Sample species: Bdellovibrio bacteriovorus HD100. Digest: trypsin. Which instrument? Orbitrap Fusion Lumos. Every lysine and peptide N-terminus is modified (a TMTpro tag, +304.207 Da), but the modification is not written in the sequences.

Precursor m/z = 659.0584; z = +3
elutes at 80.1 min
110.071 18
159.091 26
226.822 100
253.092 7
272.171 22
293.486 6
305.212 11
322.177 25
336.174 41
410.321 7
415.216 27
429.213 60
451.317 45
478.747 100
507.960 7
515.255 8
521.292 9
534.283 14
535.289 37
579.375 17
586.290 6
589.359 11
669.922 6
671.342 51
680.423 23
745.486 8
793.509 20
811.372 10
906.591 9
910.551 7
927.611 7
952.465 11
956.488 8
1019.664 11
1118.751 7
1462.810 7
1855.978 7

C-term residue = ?
K, lysine.

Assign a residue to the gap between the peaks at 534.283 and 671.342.
gap=137.059; residue=histidine (H); residue mass=137.059

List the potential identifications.
- DNHWVILLTQK (confidence 99%)

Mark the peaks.
110.07 → imm H
159.09 → imm W
305.21 → intact tag
336.17 → b3 2+
429.21 → b4 2+
451.32 → y1
478.75 → b5 2+
534.28 → b2
535.29 → b6 2+
579.38 → y2
671.34 → b3
680.42 → y3
793.51 → y4
906.59 → y5
956.49 → b5
1118.75 → y7

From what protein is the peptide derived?
Lon protease 1 (lon1, Q6ML73), residues 43 to 53.